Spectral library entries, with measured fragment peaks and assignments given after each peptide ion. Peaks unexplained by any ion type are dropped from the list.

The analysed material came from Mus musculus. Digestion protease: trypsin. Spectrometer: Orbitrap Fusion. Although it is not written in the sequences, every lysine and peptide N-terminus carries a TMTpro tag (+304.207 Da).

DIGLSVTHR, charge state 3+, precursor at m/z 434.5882
420.243 (Intensität 100) = b1
590.349 (Intensität 88) = b3
599.328 (Intensität 52) = y5
175.119 (Intensität 48) = y1
305.215 (Intensität 44) = cleaved tag
413.227 (Intensität 43) = y3
512.296 (Intensität 30) = y4
159.113 (Intensität 24) = internal SV-CO
533.327 (Intensität 21) = b2
110.072 (Intensität 16) = imm H
295.152 (Intensität 15) = y2-NH3
396.200 (Intensität 13) = y3-NH3
703.433 (Intensität 12) = b4
239.114 (Intensität 10) = internal TH
582.301 (Intensität 10) = y5-NH3
312.179 (Intensität 10) = y2
158.093 (Intensität 8) = y1-NH3
772.456 (Intensität 8) = b5-H2O
675.436 (Intensität 7) = a4
207.117 (Intensität 6) = y3^2
505.333 (Intensität 6) = a2
187.108 (Intensität 5) = internal SV
425.215 (Intensität 5) = internal SVTH
581.315 (Intensität 5) = y5-H2O
Estimated probability: 99%

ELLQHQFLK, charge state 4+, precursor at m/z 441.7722
451.322 (Intensität 100) = y1
434.259 (Intensität 92) = b1
547.343 (Intensität 66) = b2
110.072 (Intensität 62) = imm H
788.486 (Intensität 52) = b4
120.081 (Intensität 38) = imm F
305.215 (Intensität 29) = cleaved tag
660.428 (Intensität 29) = b3
266.126 (Intensität 28) = internal QH
406.264 (Intensität 23) = a1
564.406 (Intensität 16) = y2
527.307 (Intensität 15) = b6^2
463.277 (Intensität 13) = b5^2
519.348 (Intensität 10) = a2
711.473 (Intensität 7) = y3
822.509 (Intensität 7) = y4-NH3
394.184 (Intensität 6) = internal QHQ
760.492 (Intensität 6) = a4
518.793 (Intensität 5) = b6-NH3^2
379.209 (Intensität 5) = internal LQH
925.546 (Intensität 4) = b5
529.334 (Intensität 4) = b2-H2O
642.418 (Intensität 4) = b3-H2O
839.532 (Intensität 3) = y4
238.130 (Intensität 3) = internal QH-CO
Estimated probability: 99%